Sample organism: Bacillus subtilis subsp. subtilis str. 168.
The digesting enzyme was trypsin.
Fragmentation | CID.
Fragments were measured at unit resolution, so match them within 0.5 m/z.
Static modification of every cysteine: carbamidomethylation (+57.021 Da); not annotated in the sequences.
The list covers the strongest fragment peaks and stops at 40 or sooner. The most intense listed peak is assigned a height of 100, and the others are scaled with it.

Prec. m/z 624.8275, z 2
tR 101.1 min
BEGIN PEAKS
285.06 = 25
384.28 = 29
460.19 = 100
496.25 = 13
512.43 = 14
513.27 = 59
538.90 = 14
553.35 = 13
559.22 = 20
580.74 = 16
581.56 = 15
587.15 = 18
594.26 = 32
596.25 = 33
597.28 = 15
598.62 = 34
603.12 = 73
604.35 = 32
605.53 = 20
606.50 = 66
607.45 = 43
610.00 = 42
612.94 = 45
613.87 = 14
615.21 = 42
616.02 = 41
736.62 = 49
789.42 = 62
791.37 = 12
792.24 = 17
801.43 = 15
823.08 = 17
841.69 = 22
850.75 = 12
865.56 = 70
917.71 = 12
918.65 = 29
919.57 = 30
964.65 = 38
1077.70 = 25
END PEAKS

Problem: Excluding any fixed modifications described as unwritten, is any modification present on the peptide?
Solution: Yes, it is modified: carbamylation on the N-terminus.

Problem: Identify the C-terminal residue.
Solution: K, that is, lysine.

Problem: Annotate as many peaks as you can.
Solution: {"460.19": "y(4)", "736.62": "y(6)", "865.56": "y(7)", "964.65": "y(8)", "1077.70": "y(9)", "285.06": "b(2)", "384.28": "b(3)", "513.27": "b(4)", "789.42": "b(6)", "496.25": "b(4)-NH3"}

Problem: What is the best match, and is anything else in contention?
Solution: [+43.0058]-QLVELYPESK - 0.90

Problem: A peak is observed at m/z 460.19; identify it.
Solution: It is y(4) at m/z 460.19: the last 4 residues (PESK), charge 1+.

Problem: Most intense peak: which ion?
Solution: m/z 460.19 is y(4): the last 4 residues (PESK), charge 1+.